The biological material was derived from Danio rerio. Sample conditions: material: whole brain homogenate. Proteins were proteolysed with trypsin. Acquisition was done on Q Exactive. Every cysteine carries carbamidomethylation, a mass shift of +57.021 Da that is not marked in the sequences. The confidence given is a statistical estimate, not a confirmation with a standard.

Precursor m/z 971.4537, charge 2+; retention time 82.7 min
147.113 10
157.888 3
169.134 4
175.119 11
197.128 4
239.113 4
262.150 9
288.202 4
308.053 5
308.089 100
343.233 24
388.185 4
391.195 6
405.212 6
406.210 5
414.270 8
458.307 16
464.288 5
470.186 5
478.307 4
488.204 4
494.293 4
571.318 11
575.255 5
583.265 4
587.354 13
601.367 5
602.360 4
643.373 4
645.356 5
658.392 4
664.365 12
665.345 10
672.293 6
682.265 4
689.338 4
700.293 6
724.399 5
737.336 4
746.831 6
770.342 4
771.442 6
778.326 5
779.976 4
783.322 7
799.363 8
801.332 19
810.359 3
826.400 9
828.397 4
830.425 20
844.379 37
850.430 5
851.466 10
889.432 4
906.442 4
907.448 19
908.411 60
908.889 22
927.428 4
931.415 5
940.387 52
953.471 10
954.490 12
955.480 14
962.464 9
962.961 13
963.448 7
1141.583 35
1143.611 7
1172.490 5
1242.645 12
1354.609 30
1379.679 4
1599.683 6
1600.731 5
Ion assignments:
- 147.113: y1
- 343.233: y3
- 414.270: y4
- 771.442: y7
- 1141.583: y11
- 1242.645: y12
- 1379.679: y13
- 700.293: b7
- 801.332: b8
- 1599.683: b16
- 955.480: y9-H2O
- 783.322: b8-H2O
- 672.293: a7
- 962.464: parent-H2O++
- 962.961: parent-NH3++
Leading candidate: TEGSSTHTPASDTQQAPVK
Estimated probability: 0.90
Runners-up: n/a
PTMs: none
Precursor mass error: -7.6 ppm
Explained intensity: 21%
Bonds covered: 7 of 18
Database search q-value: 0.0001
Species: Danio rerio
Neutral mass: 1940.893 Da
Order not fixed by the main ion series: T1-T6, P9-D12, T13-Q15, P17-V18